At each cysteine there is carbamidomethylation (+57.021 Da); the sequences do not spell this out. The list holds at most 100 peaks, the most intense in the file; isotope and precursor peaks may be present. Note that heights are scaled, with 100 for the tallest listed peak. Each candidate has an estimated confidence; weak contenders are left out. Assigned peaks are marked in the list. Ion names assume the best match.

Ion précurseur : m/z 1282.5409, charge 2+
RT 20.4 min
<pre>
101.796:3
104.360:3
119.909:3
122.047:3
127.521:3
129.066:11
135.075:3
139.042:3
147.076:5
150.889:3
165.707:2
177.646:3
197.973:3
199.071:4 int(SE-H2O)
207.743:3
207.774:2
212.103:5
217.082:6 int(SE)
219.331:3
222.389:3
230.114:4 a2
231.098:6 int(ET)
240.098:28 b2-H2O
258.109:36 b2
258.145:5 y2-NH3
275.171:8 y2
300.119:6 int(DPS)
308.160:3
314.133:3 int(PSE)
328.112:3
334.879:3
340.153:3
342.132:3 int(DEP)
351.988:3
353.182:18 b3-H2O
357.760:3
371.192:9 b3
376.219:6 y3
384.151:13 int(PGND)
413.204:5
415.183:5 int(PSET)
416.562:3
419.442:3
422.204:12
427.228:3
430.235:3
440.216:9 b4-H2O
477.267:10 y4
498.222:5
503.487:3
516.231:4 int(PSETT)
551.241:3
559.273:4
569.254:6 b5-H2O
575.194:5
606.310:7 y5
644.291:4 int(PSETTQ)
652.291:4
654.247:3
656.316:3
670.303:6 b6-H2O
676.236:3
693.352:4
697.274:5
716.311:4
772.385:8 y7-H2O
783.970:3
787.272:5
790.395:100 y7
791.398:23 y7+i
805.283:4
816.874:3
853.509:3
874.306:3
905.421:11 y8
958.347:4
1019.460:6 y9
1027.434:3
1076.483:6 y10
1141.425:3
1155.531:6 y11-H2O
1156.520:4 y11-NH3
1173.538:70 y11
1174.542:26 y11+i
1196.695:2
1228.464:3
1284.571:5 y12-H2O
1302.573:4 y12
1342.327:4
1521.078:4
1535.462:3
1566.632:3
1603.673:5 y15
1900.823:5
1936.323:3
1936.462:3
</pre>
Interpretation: EQLSETEGSGEDEPGNDPSETTQK, probability 99%
Mods: none; Theoretical neutral mass: 2563.0682 Da; Mass error: -0.4 ppm; Share of listed intensity explained: 69%; Cleavages seen: 13 of 23; From protein: Ubiquitin carboxyl-terminal hydrolase 4 (USP4, Q13107); Residues: 672-695; Residues the ladder does not order: E1-Q2, S4-S9, G10-D12, P18-S19, Q23-K24

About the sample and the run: Sampled organism(s): Homo sapiens. Sample conditions: clinical group: histologically normal; time: adult; material: adrenal gland; extract: basic reversed-phase peptide fractionation; method: basic reversed-phase fractionation, LTQ Orbitrap Velos; fraction: 13. Digest: trypsin. The method of fragmentation was HCD.